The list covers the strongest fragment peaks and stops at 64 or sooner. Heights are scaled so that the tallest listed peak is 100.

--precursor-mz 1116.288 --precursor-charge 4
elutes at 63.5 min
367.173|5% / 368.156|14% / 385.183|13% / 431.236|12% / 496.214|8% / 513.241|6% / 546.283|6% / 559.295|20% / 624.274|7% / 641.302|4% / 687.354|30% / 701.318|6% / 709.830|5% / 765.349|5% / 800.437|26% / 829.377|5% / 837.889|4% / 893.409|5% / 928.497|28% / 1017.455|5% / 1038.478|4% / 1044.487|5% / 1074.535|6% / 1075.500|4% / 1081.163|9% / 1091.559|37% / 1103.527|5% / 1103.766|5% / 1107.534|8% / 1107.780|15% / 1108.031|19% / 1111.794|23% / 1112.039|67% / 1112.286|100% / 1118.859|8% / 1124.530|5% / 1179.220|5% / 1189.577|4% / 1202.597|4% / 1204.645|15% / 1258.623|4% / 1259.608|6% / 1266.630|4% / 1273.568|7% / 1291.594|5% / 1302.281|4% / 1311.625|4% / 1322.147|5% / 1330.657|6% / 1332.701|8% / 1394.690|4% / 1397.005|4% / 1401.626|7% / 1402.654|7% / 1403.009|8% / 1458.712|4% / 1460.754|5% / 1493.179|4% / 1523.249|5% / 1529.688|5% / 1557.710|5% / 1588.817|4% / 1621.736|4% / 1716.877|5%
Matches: {"QQQQQQQHQQQQQQQQQQFHFQQQQLYQLQQQQR": 0.99}
Elemental formula: C187H285N67O62
Calculated mass: 4461.1208 Da
Backbone bonds with an ion: 21 of 33
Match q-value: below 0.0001
Observed mass: 4461.123 Da
Order taken from the database: Q6-Q11, F19-F21, Q32-R34
Interpreted peaks:
1112.286 p-NH3++++ isotope
1112.039 p-NH3++++
1091.559 y8+
687.354 y5+
928.497 y7+
800.437 y6+
1111.794 p-H2O++++
559.295 y4+
1204.645 y9+
368.156 b3-NH3+
385.183 b3+
431.236 y3+
1332.701 y10+
496.214 b4-NH3+
1273.568 b10-NH3+
624.274 b5-NH3+
1401.626 b11-NH3+
1074.535 y16++
701.318 b11-NH3++
546.283 y8++
1330.657 y20++
513.241 b4+
1322.147 y20-NH3++
765.349 b12-NH3++
1460.754 y11+
829.377 b13-NH3++
367.173 b3-H2O+
893.409 b14-NH3++
1017.455 b8-NH3+
1529.688 b12-NH3+
709.830 b11++
1291.594 b20-NH3++
1716.877 y13+
1124.530 b26+++
1394.690 y21++
1458.712 y22++
837.889 b13++
1202.597 y18++
1588.817 y12+
641.302 b5+
1266.630 y19++
1493.179 b23-NH3++

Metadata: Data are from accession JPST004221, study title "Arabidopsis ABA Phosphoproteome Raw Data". The sample analysed here came from Arabidopsis thaliana. The sample: strain: Col-0; genotype: wild type; material: shoot; treatment: abscisic acid (ABA); dose: 50 µM; time: 90 min; extract: phosphopeptide enrichment (HAMMOC). The protease used was trypsin. The peptide ions were fragmented by HCD; the mass spectrometer was Q Exactive.